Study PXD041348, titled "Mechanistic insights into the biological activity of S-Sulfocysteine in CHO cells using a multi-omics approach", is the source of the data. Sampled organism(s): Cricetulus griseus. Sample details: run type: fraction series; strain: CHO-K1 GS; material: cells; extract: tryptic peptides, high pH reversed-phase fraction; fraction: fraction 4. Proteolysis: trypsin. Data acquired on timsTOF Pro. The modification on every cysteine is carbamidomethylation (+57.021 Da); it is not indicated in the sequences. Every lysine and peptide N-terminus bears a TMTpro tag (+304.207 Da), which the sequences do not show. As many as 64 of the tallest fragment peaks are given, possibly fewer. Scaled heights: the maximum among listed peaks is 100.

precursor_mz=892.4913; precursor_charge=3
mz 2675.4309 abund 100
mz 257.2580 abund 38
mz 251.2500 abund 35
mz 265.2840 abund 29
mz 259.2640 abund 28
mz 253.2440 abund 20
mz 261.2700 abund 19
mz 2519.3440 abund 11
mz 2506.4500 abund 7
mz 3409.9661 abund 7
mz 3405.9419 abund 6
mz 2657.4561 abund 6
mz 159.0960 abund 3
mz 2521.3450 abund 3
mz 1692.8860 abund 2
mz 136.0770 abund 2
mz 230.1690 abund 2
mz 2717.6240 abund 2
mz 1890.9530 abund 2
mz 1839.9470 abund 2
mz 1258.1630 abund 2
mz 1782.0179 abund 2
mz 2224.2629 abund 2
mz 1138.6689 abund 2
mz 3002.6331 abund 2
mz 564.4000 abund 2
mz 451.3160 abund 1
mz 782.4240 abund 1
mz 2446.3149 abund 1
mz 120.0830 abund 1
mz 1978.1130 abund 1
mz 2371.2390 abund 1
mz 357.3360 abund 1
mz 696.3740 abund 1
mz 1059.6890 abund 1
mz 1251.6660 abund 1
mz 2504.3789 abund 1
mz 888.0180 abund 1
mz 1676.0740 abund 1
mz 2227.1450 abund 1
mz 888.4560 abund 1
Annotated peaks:
mz,ion
451.32,y1 +K
564.40,y2 +I
782.42,b7++
1692.89,b8 +E
1839.95,b9 +F
120.08,imm F
136.08,imm Y
First choice: YNDTFWKEFGTNIK
Match confidence: 90%
Elemental formula: C107[13C]21H190N22[15N]6O33
Precursor error: -2.1 ppm
Matched intensity: 3%
Bond coverage: 5 of 13
Species: Cricetulus griseus
Precursor neutral mass: 2674.452 Da